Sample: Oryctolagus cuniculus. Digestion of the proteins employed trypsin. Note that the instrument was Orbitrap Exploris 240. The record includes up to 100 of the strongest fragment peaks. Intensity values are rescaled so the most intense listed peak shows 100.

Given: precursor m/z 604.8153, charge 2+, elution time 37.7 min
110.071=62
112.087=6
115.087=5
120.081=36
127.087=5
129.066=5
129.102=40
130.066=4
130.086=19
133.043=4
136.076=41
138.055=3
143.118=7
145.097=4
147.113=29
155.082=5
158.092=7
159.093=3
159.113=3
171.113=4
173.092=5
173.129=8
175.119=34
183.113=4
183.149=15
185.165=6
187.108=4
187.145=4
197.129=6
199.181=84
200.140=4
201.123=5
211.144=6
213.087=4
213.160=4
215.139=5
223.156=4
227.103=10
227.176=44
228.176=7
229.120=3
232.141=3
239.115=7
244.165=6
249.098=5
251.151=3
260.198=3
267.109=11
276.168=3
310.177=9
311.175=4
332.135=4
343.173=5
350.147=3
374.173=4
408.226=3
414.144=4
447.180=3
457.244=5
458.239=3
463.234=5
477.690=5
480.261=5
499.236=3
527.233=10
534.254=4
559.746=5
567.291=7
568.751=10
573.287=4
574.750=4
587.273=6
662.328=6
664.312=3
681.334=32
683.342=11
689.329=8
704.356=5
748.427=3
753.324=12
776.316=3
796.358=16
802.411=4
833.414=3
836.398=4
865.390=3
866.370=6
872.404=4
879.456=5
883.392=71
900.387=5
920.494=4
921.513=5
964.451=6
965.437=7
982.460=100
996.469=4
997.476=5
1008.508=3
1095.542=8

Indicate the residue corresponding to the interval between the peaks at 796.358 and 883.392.
The gap equals 87.034 and corresponds to serine (S), which has a residue mass of 87.032.

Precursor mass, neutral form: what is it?
1207.616 Da; that is (m/z − 1.00728) times 2.

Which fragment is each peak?
- 175.119: y1+ +R
- 480.261: y4+ +GTF
- 567.291: y5+ +S
- 681.334: y6+ +N
- 796.358: y7+ +D
- 883.392: y8+ +S
- 982.460: y9+ +V
- 1095.542: y10+ +I
- 227.176: b2+ +II
- 158.092: y1-NH3+
- 463.234: y4-NH3+
- 664.312: y6-NH3+
- 865.390: y8-H2O+
- 866.370: y8-NH3+
- 964.451: y9-H2O+
- 965.437: y9-NH3+
- 199.181: a2+
- 159.113: internal VS-CO
- 185.165: internal IV-CO
- 187.108: internal VS
- 213.160: internal IV
- 112.087: immonium R-NH3
- 120.081: immonium F

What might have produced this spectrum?
IIVSDNSGTFR [0.99]

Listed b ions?
b2.

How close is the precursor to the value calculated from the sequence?
Theoretical m/z 604.8171; mass error -3.0 ppm.

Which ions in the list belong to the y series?
y1, y4, y5, y6, y7, y8, y9 and y10.

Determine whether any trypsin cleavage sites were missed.
The peptide contains none.